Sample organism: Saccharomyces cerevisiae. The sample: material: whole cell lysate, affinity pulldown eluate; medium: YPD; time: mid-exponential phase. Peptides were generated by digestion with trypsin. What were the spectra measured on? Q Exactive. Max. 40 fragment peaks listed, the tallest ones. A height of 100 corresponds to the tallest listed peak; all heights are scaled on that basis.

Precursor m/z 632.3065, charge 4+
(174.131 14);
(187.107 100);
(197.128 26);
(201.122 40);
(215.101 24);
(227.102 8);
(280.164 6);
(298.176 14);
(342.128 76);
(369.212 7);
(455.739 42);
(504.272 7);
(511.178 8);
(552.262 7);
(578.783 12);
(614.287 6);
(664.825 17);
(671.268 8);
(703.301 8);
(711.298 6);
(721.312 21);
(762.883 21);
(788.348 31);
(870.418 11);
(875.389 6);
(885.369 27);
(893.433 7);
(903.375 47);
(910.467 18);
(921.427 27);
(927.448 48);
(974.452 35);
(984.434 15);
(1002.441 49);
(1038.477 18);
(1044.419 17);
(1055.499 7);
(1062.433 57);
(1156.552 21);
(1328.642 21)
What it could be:
1. DVDDNRTSVPVTATQGSGHEDVVK - good, 90%
Formula: C103H168N32O42 | Monoisotopic mass: 2525.1994 Da | Share of listed intensity explained: 60% | Cleavages seen: 8 of 23 | From protein: Uncharacterized protein YHR097C (YHR097C, P38809) | Residues: 322-345 | Protein's organism: Saccharomyces cerevisiae | Measured neutral mass: 2525.197 Da | Order not fixed by the main ion series: D1-V2, D3-S8, P10-V11, T12-A13, S17-K24
Peak assignments: a2 (187.107), internal-VP (197.128), internal-VT (201.122), b2 (215.101), internal-PVT-H2O (280.164), internal-PVT (298.176), internal-PVTA (369.212), y11 2+ (578.783), y13 2+ (664.825), y15 2+ (762.883), y8 (870.418), b8-H2O (885.369), b8 (903.375), y9 (927.448), a9 (974.452), b9-H2O (984.434), b9 (1002.441), y10-NH3 (1038.477), y10 (1055.499), y11 (1156.552), y13 (1328.642)